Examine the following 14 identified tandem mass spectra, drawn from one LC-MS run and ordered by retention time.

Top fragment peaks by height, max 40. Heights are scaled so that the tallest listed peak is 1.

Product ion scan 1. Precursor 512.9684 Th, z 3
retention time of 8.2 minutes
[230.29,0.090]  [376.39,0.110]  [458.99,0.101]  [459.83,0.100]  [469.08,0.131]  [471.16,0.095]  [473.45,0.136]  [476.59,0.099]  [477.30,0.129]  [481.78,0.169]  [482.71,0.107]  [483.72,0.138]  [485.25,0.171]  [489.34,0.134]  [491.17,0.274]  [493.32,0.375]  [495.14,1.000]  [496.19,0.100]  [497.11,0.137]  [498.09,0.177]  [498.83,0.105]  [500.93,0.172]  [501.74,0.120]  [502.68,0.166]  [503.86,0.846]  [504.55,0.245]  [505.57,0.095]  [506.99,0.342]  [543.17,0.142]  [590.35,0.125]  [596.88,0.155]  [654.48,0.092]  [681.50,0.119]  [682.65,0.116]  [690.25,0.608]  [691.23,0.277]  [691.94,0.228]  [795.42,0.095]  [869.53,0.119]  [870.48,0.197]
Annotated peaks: y1 +K[+229.1629] = 376.39, y6++ = 596.88, precursor-H2O+++ = 506.99
Peptide candidates:
  [+229.1629]-DK[+229.1629]SENEK[+229.1629], 0.90

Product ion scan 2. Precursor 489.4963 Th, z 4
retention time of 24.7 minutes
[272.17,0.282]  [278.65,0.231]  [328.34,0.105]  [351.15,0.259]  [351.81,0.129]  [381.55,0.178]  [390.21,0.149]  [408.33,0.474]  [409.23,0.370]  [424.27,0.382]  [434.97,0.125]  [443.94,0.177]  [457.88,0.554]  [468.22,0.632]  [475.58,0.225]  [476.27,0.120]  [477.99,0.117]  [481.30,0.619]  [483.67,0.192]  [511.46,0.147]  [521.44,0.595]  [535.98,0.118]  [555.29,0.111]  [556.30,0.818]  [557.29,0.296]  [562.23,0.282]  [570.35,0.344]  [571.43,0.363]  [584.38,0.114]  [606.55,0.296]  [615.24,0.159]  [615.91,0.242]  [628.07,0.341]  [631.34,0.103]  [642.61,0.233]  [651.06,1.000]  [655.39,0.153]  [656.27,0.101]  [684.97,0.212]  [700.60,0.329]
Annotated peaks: y2 +PR = 272.17, y4 +FH = 556.30, y5 +V = 655.39, y5++ = 328.34, y7++ +C[+125.0477]A = 477.99, y8++ +S = 521.44, y10++ +NV = 628.07, y11++ +N = 684.97, b2 +[+229.1629]-GH = 424.27, b4++ +YN = 351.15, b5++ +N = 408.33, b6++ +V = 457.88, b8++ +SC[+125.0477] = 615.24, b9++ +A = 651.06, b10++ +V = 700.60, y4 13C = 557.29
Peptide candidates:
  [+229.1629]-GHYNNVSC[+125.0477]AVFHPR, 0.99

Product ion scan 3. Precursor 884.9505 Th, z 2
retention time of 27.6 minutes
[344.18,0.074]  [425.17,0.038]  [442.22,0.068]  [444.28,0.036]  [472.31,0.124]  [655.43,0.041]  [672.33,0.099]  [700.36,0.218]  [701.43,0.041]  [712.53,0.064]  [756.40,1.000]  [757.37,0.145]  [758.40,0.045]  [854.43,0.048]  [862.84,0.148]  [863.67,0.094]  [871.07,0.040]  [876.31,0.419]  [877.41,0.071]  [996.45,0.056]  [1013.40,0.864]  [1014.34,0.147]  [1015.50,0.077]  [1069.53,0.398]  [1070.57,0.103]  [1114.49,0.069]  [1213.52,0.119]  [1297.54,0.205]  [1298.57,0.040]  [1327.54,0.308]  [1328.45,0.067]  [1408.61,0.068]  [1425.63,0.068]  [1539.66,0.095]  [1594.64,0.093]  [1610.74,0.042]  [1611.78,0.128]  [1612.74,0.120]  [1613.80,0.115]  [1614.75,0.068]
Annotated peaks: y4 = 442.22, y6 +VN = 655.43, y7 +T = 756.40, y10 +PTD = 1069.53, y11 +C[+125.0477] = 1297.54, y12 +Q = 1425.63, b1 +[+229.1629]-N = 344.18, b2 +Q = 472.31, b3 +C[+125.0477] = 700.36, b6 +PTD = 1013.40, b7 +T = 1114.49, b8 +V = 1213.52, b9 +N = 1327.54, b12 +PVA = 1594.64, y4-NH3 = 425.17, y8-NH3 = 854.43, y12-NH3 = 1408.61, b6-NH3 = 996.45, a2 = 444.28, a3 = 672.33, precursor-H2O++ = 876.31, b3 13C = 701.43, y7 13C = 757.37, b6 13C = 1014.34, y10 13C = 1070.57, y11 13C = 1298.57, b9 13C = 1328.45
Peptide candidates:
  [+229.1629]-NQC[+125.0477]PTDTVNPVAR, 0.99

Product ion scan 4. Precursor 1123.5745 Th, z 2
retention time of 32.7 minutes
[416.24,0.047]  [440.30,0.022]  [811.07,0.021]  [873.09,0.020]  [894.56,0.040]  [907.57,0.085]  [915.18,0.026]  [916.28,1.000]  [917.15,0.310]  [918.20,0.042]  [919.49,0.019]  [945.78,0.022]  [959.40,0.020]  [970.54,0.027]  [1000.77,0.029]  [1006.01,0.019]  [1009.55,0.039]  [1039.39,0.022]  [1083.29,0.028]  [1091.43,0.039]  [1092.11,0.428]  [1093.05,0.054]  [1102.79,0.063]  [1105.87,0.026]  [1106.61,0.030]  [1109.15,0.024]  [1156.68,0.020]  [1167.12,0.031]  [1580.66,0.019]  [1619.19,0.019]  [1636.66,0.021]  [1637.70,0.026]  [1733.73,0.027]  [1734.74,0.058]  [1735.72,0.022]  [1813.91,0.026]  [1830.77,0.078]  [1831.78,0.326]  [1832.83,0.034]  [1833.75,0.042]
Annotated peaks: y11 = 1106.61, y17 = 1636.66, y18 +P = 1733.73, y19 +P = 1830.77, y19++ = 916.28, b1 +[+229.1629]-W = 416.24, y4-NH3 = 440.30, y19-NH3 = 1813.91, y17 13C = 1637.70
Peptide candidates:
  [+229.1629]-WPPGPTTSSTSSSLSSPGQR, 0.90

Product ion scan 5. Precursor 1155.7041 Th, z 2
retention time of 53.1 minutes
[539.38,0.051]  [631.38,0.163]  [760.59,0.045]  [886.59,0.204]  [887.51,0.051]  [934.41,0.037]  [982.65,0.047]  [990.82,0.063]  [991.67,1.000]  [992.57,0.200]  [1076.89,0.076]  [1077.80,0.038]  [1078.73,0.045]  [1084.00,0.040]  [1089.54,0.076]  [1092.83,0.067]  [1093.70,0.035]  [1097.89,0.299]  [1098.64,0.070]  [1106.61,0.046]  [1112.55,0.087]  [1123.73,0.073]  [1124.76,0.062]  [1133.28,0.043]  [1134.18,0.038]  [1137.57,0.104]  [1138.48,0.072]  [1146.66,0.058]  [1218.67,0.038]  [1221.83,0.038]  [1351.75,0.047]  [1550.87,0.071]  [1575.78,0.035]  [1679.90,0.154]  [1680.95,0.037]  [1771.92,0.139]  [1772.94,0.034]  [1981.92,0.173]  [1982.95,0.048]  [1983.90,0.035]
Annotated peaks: y4 = 631.38, y8 = 1089.54, y9 +E = 1218.67, y10 +K[+229.1629] = 1575.78, y12 +PV = 1771.92, y12++ = 886.59, y14 +PI = 1981.92, y14++ = 991.67, b3 +[+229.1629]-VPI = 539.38, b6 +PVK[+229.1629] = 1092.83, b7 +E = 1221.83, b10 +SIE = 1550.87, b11 +E = 1679.90, y14-H2O++ = 982.65, precursor-H2O++ = 1146.66, b6 13C = 1093.70, b11 13C = 1680.95, y12 13C = 1772.94, y14 13C = 1982.95
Peptide candidates:
  [+229.1629]-VPIPVK[+229.1629]ESIEEPSAK[+229.1629], 0.99

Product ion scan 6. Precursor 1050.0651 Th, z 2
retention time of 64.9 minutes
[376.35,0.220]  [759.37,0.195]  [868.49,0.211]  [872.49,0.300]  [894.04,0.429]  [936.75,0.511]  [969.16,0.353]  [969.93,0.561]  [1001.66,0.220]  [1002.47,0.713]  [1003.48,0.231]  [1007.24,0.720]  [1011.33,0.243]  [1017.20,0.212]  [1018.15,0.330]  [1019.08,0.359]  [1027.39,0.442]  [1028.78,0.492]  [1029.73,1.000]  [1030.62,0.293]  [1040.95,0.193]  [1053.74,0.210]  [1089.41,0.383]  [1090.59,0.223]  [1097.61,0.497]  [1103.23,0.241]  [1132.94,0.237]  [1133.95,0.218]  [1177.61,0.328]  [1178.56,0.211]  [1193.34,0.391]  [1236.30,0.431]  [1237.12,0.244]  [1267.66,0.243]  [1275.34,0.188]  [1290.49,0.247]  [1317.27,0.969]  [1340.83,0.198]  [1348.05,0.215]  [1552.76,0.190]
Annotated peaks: y1 +K[+229.1629] = 376.35, y5 = 759.37, y6 +I = 872.49, y8 +PQ = 1097.61, y10 +GL = 1267.66, y12 +C[+125.0477]G = 1552.76, b7 = 1002.47, b10 +PQI = 1340.83, precursor-H2O++ = 1040.95, b7 13C = 1003.48
Peptide candidates:
  [+229.1629]-MADC[+125.0477]GGLPQISQPAK[+229.1629], 0.90

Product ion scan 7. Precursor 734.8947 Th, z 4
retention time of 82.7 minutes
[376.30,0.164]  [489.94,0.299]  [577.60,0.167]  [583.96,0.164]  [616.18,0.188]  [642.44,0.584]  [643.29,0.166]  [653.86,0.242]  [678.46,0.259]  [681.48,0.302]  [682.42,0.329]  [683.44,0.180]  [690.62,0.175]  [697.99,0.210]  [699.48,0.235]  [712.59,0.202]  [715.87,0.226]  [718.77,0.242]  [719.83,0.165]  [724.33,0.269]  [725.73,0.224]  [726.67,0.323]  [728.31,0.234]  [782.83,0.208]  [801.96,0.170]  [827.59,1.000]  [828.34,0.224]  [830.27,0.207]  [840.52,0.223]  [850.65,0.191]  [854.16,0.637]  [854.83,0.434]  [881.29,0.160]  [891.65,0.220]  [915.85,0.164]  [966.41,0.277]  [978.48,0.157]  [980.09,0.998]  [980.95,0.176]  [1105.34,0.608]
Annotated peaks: y5 = 681.48, y7 +SL = 881.29, y8 +P = 978.48, y8++ = 489.94, y14++ = 827.59, y15++ +Q = 891.65, y19++ = 1105.34, b4 = 728.31, b9++ = 642.44, b14+++ = 616.18, b15++ +L = 980.09, b15+++ = 653.86
Peptide candidates:
  [+229.1629]-HYPTPSGWQPPRDPLPSLPYFVR, 0.90

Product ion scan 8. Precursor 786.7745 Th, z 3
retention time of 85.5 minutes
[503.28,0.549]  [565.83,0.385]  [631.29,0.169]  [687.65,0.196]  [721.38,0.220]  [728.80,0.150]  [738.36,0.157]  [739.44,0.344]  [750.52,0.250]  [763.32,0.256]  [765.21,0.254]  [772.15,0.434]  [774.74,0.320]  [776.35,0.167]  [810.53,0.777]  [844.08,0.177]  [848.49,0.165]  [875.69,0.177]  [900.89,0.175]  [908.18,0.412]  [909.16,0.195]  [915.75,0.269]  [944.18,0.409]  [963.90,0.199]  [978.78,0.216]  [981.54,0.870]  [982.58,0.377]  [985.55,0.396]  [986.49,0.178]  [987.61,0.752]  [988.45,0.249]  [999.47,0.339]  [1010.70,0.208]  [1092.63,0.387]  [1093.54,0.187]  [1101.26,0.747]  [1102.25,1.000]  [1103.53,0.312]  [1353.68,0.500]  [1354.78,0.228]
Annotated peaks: y7 = 739.44, y10 +TVA = 1010.70, y13 +PFV = 1353.68, y15++ +WR = 848.49, y18++ +SGS = 963.90, y19++ +A = 999.47, b7++ = 503.28, b12++ = 774.74, b15++ +APL = 915.75, b16++ +G = 944.18, b17++ +S = 987.61, b19++ +PL = 1092.63, y7-H2O = 721.38, y8 or b13++ = 810.53, y13 13C = 1354.78
Peptide candidates:
  [+229.1629]-MASGSWRPFVTVAPLGSPLR, 0.99

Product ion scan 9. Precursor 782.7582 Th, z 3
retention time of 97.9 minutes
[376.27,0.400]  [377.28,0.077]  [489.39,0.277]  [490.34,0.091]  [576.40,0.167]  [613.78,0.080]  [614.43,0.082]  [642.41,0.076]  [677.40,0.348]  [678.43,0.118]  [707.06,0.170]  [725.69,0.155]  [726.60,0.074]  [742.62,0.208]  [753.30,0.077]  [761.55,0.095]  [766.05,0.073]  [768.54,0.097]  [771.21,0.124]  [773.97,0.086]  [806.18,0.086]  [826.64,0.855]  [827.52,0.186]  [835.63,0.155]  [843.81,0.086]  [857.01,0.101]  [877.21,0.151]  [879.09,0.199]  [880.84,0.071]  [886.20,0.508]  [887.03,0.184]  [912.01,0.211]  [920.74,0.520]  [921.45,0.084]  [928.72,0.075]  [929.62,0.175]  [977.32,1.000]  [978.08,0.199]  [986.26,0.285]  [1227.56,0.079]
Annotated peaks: y1 +K[+229.1629] = 376.27, y2 +L = 489.39, y3 +S = 576.40, y4 +T = 677.40, b8++ = 613.78, b9++ +G = 642.41, b10++ +E = 707.06, b11++ +A = 742.62, b13++ +SV = 835.63, b14++ +T = 886.20, b15++ +S = 929.62, b16++ +L = 986.26, b13-H2O++ = 826.64, b14-H2O++ = 877.21, b15-H2O++ = 920.74, b16-H2O++ = 977.32, y1 13C = 377.28, y2 13C = 490.34, y4 13C = 678.43
Peptide candidates:
  [+229.1629]-MGC[+125.0477]PELQIGEASVTSLK[+229.1629], 0.90

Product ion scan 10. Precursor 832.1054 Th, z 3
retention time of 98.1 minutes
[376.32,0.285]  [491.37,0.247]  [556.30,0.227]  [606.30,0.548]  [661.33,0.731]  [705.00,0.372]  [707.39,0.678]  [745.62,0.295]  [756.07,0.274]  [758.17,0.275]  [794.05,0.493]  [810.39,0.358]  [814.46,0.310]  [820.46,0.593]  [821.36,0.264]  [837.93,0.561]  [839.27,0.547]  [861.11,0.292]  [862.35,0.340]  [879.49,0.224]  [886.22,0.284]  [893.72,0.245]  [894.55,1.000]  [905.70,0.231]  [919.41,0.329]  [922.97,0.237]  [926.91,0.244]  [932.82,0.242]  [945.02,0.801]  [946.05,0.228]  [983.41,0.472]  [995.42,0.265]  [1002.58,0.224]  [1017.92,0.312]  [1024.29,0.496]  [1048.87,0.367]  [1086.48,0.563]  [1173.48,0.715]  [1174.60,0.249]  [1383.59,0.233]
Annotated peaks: y1 +K[+229.1629] = 376.32, y2 +D = 491.37, y3 +D = 606.30, y4 +T = 707.39, y5 +L = 820.46, y6 +Y = 983.41, y7++ +Q = 556.30, y9++ +PI = 661.33, y10++ +S = 705.00, y13++ +C[+125.0477]SL = 919.41, b5 = 886.22, b7 +SL = 1086.48, b8 +S = 1173.48, b10 +PI = 1383.59, b12++ +QY = 837.93, b13++ +L = 894.55, b14++ +T = 945.02, b15++ +D = 1002.58, y5 13C = 821.36, b8 13C = 1174.60
Peptide candidates:
  [+229.1629]-VQSNC[+125.0477]SLSPIQYLTDDK[+229.1629], 0.99

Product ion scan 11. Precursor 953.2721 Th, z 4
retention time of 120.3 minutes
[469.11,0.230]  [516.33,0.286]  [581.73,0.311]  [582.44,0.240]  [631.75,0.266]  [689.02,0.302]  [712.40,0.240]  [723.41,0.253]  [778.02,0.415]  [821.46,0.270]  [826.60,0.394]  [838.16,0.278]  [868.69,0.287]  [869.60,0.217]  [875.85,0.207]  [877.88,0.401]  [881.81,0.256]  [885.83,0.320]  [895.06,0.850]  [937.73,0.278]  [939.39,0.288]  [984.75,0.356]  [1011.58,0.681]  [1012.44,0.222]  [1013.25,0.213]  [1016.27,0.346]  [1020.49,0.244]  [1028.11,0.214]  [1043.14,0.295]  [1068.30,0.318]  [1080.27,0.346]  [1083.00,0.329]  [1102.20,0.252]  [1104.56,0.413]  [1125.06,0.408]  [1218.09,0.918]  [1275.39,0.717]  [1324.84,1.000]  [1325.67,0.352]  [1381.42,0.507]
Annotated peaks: y4 = 723.41, y12++ = 826.60, y15++ +LEQ = 1011.58, y16++ +L = 1068.30, y17++ +N = 1125.06, y19++ +GQ = 1218.09, y20++ +D = 1275.39, y21++ +V = 1324.84, y22++ +I = 1381.42, b4 = 712.40, b8++ = 581.73, b10++ +VD = 689.02, b14++ = 895.06, b16++ +LE = 1016.27, b17++ +Q = 1080.27, a5 = 821.46, b6++ or b2-NH3 = 469.11
Peptide candidates:
  [+229.1629]-QQILHSIIVDGQNLLEQGQVDDREEFSLK[+229.1629], 0.90

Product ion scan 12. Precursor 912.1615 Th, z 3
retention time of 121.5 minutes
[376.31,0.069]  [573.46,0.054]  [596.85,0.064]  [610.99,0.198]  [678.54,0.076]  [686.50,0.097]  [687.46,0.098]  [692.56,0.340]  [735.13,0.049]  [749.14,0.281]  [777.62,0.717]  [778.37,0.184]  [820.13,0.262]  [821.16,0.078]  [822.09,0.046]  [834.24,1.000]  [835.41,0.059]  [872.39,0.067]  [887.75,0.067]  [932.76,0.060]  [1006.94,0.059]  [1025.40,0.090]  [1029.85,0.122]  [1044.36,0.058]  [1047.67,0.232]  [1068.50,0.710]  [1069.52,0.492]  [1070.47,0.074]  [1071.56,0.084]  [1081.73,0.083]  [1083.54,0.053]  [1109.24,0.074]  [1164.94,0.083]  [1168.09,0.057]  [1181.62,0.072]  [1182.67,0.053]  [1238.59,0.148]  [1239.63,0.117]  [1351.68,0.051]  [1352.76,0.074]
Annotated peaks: y1 +K[+229.1629] = 376.31, y3 +YF = 686.50, y5 +AD = 872.39, y7 +PV = 1068.50, y8 +L = 1181.62, y9 +G = 1238.59, y10 +L = 1351.68, y16++ = 1081.73, b3 +[+229.1629]-VML = 573.46, b7 = 1083.54, b9++ +HY = 692.56, b11++ +LG = 777.62, b12++ +L = 834.24, b16++ = 1025.40, b8++ or y9-H2O++ = 610.99, b10++ or y11-H2O++ = 749.14, y7 13C = 1069.52, y8 13C = 1182.67, y9 13C = 1239.63
Peptide candidates:
  [+229.1629]-VMLPGQC[+125.0477]HYLGLPVADYFK[+229.1629], 0.99

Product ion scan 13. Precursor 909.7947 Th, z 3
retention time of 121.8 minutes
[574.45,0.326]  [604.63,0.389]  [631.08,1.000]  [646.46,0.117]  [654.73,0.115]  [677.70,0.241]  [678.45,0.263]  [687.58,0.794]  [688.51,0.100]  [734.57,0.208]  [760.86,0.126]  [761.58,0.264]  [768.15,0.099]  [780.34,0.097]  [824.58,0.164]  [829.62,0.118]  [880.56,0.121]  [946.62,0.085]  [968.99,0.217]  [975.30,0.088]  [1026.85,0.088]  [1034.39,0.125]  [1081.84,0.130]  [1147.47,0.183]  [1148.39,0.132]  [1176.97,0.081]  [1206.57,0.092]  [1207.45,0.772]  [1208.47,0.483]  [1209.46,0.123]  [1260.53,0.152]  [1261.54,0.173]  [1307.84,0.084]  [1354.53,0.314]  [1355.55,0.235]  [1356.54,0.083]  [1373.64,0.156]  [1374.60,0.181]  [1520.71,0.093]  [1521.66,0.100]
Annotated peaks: y7 = 1207.45, y7++ = 604.63, y8 +F = 1354.53, y8++ = 677.70, y9++ +I = 734.57, y14++ = 1026.85, b8 = 1034.39, b9 +L = 1147.47, b9++ = 574.45, b10 +I = 1260.53, b10++ = 631.08, b11 +I = 1373.64, b11++ = 687.58, b12 +F = 1520.71, b12++ = 760.86, b18++ = 1176.97, b11-H2O++ = 678.45, b9 13C = 1148.39, y7 13C = 1208.47, y8 13C = 1355.55, b12 13C = 1521.66
Peptide candidates:
  [+229.1629]-TSGTVEDDLIIFPDDC[+125.0477]EFK[+229.1629], 0.90

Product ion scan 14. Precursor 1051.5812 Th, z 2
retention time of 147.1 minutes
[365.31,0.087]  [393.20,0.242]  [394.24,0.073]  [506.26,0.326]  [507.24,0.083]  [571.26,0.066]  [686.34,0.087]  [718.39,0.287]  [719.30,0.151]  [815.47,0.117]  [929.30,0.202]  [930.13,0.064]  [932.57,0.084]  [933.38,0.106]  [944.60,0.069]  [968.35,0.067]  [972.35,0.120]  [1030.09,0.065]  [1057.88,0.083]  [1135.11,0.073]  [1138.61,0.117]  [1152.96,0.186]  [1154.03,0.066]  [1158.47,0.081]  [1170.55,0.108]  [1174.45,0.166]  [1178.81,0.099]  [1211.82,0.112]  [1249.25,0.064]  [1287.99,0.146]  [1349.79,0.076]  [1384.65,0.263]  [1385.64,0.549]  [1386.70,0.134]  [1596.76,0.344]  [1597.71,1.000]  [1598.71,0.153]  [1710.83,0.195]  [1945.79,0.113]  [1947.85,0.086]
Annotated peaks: y5 = 686.34, y6 +E = 815.47, y7 +E = 944.60, y9 +LL = 1170.55, y11 +TL = 1384.65, y13 +PD = 1596.76, b1 +[+229.1629]-Y = 393.20, b2 +L = 506.26, b4 +PD = 718.39, b6 +TL = 932.57, a1 = 365.31, b1 13C = 394.24, b2 13C = 507.24, b4 13C = 719.30
Peptide candidates:
  [+229.1629]-YLPDTLLLEEC[+125.0477]GLLR, 0.99

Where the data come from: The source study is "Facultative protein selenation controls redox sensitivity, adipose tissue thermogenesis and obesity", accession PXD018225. Sample from Mus musculus. Proteins were subjected to digestion with trypsin. Mass spectrometer LTQ Orbitrap Velos, fragmentation CID. Fragment m/z values are accurate only to about 0.5.